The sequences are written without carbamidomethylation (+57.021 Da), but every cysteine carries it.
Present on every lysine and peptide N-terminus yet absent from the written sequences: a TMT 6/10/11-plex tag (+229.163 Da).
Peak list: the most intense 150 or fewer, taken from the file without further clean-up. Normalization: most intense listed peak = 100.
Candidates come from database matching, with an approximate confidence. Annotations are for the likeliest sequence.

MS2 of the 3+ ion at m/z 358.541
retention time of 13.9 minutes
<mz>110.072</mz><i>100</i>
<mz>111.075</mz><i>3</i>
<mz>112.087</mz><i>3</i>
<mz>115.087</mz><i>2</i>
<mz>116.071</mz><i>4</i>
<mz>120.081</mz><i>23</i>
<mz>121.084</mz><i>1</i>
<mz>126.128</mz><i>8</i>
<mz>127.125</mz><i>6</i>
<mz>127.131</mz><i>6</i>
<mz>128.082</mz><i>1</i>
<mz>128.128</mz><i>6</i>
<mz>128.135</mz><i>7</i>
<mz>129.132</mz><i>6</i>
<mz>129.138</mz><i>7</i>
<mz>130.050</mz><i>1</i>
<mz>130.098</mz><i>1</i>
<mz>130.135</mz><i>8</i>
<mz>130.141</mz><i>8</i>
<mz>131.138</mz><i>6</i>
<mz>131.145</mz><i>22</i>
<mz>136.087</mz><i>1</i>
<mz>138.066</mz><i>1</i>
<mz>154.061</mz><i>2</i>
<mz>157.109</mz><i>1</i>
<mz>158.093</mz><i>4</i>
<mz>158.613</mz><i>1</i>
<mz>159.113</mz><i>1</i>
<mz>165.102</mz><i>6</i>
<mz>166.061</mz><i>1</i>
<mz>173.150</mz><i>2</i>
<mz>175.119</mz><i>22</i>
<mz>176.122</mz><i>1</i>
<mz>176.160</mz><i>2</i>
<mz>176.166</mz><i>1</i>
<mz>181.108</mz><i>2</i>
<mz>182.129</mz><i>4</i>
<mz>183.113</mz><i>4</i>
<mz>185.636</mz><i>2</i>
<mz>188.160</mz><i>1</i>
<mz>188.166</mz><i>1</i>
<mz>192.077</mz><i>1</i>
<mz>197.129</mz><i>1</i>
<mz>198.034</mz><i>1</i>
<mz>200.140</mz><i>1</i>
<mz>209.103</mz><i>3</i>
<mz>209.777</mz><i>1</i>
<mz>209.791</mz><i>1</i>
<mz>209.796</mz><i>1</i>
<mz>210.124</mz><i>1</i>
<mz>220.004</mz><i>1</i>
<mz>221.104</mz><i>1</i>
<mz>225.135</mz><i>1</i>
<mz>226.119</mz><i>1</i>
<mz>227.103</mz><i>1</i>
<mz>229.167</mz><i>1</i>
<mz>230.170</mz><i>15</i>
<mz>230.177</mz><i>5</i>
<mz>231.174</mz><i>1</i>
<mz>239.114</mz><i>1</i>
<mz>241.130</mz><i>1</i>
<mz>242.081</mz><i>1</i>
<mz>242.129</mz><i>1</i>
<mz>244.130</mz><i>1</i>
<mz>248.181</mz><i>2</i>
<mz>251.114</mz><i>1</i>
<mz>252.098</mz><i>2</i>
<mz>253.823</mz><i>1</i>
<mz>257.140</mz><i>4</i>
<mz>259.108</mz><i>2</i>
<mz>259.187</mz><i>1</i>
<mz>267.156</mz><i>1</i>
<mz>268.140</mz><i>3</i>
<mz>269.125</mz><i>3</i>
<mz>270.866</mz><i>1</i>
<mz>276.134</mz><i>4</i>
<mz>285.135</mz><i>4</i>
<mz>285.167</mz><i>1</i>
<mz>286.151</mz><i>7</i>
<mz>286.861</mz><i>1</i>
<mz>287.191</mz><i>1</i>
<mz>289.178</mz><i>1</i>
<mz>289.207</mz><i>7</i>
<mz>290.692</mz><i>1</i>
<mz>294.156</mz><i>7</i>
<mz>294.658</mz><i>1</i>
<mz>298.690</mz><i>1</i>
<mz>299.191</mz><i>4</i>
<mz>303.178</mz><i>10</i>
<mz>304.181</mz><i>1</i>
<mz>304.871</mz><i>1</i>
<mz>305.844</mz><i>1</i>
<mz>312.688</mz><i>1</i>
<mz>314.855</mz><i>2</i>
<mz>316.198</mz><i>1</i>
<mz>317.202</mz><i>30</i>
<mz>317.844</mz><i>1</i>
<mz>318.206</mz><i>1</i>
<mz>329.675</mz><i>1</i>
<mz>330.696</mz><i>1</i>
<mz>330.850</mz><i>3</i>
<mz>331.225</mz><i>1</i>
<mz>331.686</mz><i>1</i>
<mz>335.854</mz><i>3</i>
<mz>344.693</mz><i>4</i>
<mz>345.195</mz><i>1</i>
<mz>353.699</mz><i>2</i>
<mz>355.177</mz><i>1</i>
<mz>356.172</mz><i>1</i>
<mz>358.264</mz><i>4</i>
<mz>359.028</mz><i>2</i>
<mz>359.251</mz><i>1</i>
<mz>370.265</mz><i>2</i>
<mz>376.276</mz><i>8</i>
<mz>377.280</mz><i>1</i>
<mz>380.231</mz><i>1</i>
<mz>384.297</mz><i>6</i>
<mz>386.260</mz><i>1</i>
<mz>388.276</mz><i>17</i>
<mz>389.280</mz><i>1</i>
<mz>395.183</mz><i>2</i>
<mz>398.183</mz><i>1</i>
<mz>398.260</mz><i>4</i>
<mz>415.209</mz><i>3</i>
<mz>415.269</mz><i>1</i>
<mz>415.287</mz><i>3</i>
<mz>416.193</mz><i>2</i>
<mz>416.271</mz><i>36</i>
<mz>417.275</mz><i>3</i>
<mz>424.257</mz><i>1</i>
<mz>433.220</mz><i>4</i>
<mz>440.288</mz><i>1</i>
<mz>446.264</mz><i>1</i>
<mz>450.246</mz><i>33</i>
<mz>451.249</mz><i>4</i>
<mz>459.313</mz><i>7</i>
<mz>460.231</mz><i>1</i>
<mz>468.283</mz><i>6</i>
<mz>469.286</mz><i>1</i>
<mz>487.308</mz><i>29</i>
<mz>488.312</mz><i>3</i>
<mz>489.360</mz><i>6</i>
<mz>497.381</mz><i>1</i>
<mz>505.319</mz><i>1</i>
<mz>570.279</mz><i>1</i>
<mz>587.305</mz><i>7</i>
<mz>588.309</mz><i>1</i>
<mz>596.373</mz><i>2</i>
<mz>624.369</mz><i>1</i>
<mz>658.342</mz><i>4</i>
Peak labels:
y1 +R: 175.119
y2 +Q: 303.178
y3 +F: 450.246
y4 +H: 587.305
y4++: 294.156
y5 +A: 658.342
y5++: 329.675
b1 +S: 317.202
b2 +V: 416.271
b3 +A: 487.308
b4 +H: 624.369
b4++: 312.688
y1-H2O: 157.109
y1-NH3: 158.093
y2-H2O: 285.167
y2-NH3: 286.151
y3-NH3: 433.220
y4-NH3: 570.279
b2-H2O: 398.260
a1: 289.207
a2: 388.276
a3: 459.313
a4: 596.373
internal AH-CO: 181.108
internal AH: 209.103
internal HF-CO: 257.140
internal FQ: 276.134
internal HF: 285.135
internal AHF: 356.172
imm. H: 110.072
imm. R-NH3: 112.087
imm. F: 120.081
cleaved tag: 230.170
reporter ion: 126.128
reporter ion: 127.125
reporter ion: 127.131
reporter ion: 128.128
reporter ion: 128.135
reporter ion: 129.132
reporter ion: 129.138
reporter ion: 130.135
reporter ion: 130.141
reporter ion: 131.138
reporter ion: 131.145
imm. H iso1: 111.075
imm. F iso1: 121.084
y1 iso1: 176.122
cleaved tag iso1: 231.174
y4++ iso1: 294.658
y2 iso1: 304.181
b1 iso1: 318.206
a2 iso1: 389.280
b2 iso1: 417.275
y3 iso1: 451.249
b3 iso1: 488.312
y4 iso1: 588.309
Rank 1: SVAHFQR - high, 99%
Modified residues: only the fixed ones; Chemical formula: C45[13C]4H77N14[15N]O12; Share of listed intensity explained: 75%; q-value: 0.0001; From protein: Anion exchange protein 2 (SLC4A2, P04920); Protein positions: 625-631; Neutral mass: 1072.601 Da; Residues the ladder does not order: none

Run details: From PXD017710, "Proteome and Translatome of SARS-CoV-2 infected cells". Sample source (organism): Homo sapiens. Sample conditions: run type: fraction series; material: cells; fraction: 8. Peptides were produced with trypsin as the protease. Acquisition: HCD on Q Exactive HF.